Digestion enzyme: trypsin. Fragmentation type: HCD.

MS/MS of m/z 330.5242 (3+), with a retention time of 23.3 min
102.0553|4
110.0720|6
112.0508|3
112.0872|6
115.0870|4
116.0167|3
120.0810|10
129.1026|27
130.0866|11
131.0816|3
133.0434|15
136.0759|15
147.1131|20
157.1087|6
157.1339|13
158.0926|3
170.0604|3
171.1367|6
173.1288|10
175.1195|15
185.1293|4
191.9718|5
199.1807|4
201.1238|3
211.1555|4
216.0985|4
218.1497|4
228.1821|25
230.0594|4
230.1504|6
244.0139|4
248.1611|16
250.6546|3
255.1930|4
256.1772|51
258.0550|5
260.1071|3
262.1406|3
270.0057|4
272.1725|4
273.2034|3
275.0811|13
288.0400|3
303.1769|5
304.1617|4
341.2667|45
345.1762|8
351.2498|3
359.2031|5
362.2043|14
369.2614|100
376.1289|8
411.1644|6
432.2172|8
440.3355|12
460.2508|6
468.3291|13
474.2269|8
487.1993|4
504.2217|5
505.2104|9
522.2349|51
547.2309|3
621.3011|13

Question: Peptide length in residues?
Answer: It has 8 residues.

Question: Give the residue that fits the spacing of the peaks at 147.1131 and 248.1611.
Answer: gap=101.0480; residue=threonine (T); residue mass=101.0477

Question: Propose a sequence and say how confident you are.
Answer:
1. RVIVC[Carbamidomethyl]NTK [99%]

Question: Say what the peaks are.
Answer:
* 112.0872 = imm(R-NH3)
* 120.0810 = b2-NH3++
* 129.1026 = y1-H2O
* 130.0866 = y1-NH3
* 133.0434 = imm(C(cam))
* 147.1131 = y1
* 216.0985 = internal NT
* 228.1821 = a2
* 230.1504 = y2-H2O
* 248.1611 = y2
* 256.1772 = b2
* 260.1071 = internal VC[Carbamidomethyl]
* 275.0811 = internal C[Carbamidomethyl]N
* 341.2667 = a3
* 345.1762 = y3-NH3
* 351.2498 = b3-H2O
* 362.2043 = y3
* 369.2614 = b3
* 376.1289 = internal C[Carbamidomethyl]NT
* 440.3355 = a4
* 468.3291 = b4
* 504.2217 = y4-H2O
* 505.2104 = y4-NH3
* 522.2349 = y4
* 621.3011 = y5

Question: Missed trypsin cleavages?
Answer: The missed-cleavage count is 1, with no cut after R1.

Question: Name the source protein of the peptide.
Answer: Galectin-3 (LGALS3, P17931), residues 169 to 176.